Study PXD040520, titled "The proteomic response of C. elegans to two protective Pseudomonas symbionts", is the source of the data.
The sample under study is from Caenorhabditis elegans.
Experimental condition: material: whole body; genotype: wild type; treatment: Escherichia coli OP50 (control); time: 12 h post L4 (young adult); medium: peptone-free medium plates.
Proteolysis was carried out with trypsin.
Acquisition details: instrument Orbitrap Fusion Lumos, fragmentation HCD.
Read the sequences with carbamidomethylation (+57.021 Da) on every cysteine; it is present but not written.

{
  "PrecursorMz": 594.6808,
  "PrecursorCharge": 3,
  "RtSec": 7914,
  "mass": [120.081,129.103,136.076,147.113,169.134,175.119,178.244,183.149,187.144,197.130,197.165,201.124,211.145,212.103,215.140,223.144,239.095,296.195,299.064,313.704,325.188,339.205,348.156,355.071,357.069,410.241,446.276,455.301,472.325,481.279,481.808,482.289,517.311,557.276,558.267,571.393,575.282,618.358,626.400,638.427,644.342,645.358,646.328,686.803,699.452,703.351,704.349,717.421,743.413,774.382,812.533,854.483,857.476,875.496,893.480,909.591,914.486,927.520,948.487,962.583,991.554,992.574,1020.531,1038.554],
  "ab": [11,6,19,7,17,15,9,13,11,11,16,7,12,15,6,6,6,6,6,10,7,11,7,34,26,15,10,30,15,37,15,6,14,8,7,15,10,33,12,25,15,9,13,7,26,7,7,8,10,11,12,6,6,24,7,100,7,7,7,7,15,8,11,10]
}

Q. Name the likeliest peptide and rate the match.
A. {"QVAFEAQVPLQVVVVR": "near certain"}

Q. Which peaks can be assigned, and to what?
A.
909.591,y(8)
455.301,y(8)++
699.452,y(6)
175.119,y(1)
472.325,y(4)
571.393,y(5)
646.328,b(6)
812.533,y(7)
120.081,immonium F
774.382,b(7)
339.205,internal PLQ
575.282,b(5)
557.276,b(5)-H2O
325.188,internal QVP
348.156,internal AFE

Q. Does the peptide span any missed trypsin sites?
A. No, none.

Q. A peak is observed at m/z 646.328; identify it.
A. m/z 646.328, ion b(6), the first 6 residues (QVAFEA), charge 1+.

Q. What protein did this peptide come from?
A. Aspartyl aminopeptidase (dnpp-1, Q19087), residues 390 to 405.

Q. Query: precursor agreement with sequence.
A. Theoretical m/z 594.6806; mass error +0.3 ppm.